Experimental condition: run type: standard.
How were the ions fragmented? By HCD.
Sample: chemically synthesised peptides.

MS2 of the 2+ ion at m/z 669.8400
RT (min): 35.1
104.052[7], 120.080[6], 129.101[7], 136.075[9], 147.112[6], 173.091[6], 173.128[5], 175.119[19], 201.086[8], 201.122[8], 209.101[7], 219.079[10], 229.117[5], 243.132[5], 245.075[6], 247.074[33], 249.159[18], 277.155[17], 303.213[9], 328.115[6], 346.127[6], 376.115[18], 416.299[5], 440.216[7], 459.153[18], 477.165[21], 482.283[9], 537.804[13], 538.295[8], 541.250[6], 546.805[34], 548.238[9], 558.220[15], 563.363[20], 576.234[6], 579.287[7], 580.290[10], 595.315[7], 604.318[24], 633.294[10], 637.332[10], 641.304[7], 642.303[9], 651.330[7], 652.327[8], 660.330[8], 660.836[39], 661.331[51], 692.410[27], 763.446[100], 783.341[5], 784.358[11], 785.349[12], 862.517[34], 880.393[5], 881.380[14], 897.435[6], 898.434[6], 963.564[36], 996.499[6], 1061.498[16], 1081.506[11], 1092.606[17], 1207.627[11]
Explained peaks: y1 +R 175.119 | y2 +K 303.213 | y3 +I 416.299 | y4 +F 563.363 | y5 +E 692.410 | y6 +A 763.446 | y7 +V 862.517 | y8 +T 963.564 | y8 2+ 482.283 | y9 +E 1092.606 | y9 2+ 546.805 | y10 +D 1207.627 | y10 2+ 604.318 | b2 +MD 247.074 | b3 +E 376.115 | b4 +T 477.165 | b5 +V 576.234 | y9-H2O 2+ 537.804 | y9-NH3 2+ 538.295 | y10-H2O 2+ 595.315 | b4-H2O 459.153 | b5-H2O 558.220 | a2 219.079 | a5 548.238 | prec-H2O 2+ 660.836 | prec-NH3 2+ 661.331 | internal AE-CO 173.091 | internal TV-CO 173.128 | internal AE 201.086 | internal TV 201.122 | internal DE 245.075 | internal DET-H2O 328.115 | internal DET 346.127 | imm. M 104.052 | imm. F 120.080
Assignment: MDETVAEFIKR 99%
Chemical formula: C58H95N15O19S | Calculated mass: 1337.6649 Da | Precursor error: +0.4 ppm | Share of listed intensity explained: 72% | Backbone bonds with an ion: 10 of 10 | Stretches of unproven order: none